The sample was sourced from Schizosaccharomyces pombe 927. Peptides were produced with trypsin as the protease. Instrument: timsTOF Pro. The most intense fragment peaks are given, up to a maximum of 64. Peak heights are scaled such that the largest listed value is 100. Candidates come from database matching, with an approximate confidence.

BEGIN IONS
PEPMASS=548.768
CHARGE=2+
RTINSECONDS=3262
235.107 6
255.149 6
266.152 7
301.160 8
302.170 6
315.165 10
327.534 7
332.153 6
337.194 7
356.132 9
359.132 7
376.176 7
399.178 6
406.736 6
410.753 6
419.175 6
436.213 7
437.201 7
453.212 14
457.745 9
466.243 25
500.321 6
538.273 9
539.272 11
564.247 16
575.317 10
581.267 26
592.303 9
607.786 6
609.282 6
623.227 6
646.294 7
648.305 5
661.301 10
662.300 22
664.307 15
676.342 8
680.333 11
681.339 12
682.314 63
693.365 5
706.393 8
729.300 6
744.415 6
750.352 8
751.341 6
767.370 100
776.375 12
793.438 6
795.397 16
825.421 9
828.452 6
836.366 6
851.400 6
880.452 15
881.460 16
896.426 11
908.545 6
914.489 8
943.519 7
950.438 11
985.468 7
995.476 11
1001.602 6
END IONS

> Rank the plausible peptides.
TDLSNIYDR
P(correct): 99%

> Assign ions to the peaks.
302.170 a3; 315.165 int(LSN); 332.153 y5-NH3++; 453.212 y3; 680.333 y5; 750.352 y6-NH3; 767.370 y6; 880.452 y7; 881.460 y7 isotope; 995.476 y8